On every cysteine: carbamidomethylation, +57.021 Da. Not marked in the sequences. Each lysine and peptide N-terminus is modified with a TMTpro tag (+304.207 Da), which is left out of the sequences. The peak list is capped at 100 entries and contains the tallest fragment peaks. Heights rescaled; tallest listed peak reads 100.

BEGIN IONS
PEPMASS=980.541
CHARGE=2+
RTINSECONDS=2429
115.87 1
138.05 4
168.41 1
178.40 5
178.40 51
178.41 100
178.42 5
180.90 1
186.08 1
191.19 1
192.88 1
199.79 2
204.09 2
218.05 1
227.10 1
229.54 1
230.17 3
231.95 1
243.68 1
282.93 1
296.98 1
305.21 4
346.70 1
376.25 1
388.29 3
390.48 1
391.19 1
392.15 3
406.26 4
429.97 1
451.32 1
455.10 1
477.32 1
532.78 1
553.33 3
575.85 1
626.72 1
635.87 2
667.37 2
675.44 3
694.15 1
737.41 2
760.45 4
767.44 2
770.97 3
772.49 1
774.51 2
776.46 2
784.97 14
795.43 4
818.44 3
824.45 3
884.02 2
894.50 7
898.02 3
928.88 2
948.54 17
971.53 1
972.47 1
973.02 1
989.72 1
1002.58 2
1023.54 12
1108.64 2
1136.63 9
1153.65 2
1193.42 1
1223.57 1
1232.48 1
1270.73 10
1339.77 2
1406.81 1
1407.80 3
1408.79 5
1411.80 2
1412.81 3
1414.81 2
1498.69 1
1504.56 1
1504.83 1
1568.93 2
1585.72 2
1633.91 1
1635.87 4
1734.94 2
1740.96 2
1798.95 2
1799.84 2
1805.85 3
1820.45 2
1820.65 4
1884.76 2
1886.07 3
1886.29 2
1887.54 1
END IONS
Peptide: TFNQVEIKPEM(ox)
How sure: likely, 80%
Alternatives: TFNQVEIKP(ox)EM [long shot, 20%]
Same sequence; the site is what is uncertain.
Source protein: Small ribosomal subunit protein uS19 (RPS15, P62841)
Position in protein: 101-111
Neutral mass: 1959.067 Da
Fragment matches (top candidate):
tag ion 305.21
y3 392.15
b1 406.26
b2 553.33
b3 667.37
y4-CH4SO 760.45
a4 767.44
b8-NH3^2+ 776.46
b8^2+ 784.97
b4 795.43
y4 824.45
b5 894.50
b10^2+ 898.02
p-CH4SO^2+ 948.54
p-H2O^2+ 971.53
y6-CH4SO 1002.58
b6 1023.54
a7 1108.64
b7 1136.63
b8 1568.93

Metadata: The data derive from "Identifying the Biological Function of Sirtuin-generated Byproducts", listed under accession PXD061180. Sample origin: Homo sapiens. Sample details: strain: HCT116; material: cell lysate; extract: soluble fraction after 48-58 °C heat gradient; multiplexed treatments: water control, O-acetyl-ADP-ribose, ADP-ribose, nicotinamide, NAD, AMP (1 mM each). Cleavage enzyme: trypsin. MS/MS on Orbitrap Fusion Lumos, fragmentation by HCD.